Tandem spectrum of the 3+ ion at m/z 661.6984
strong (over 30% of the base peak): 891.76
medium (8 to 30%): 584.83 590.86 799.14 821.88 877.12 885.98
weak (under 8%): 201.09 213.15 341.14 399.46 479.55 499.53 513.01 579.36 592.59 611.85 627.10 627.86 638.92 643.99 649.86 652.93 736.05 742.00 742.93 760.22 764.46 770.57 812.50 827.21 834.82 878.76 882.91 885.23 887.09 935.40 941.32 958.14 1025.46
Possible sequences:
#1 LVQNGFRPLPTWQDALK (high)
Elemental formula: C92H143N25O24; Theoretical neutral mass: 1982.0738 Da; Error: -0.2 ppm; Explained intensity: 24%
Marked peaks: 885.98 y15++, 877.12 y15-H2O++, 821.88 y14++, 584.83 y10++, 935.40 y16++, 1025.46 b9+

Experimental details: Enzyme used for proteolysis: trypsin. Fragmentation by CID; spectra measured on Orbitrap Fusion Lumos. The fragment scans are low resolution (about ±0.5 m/z).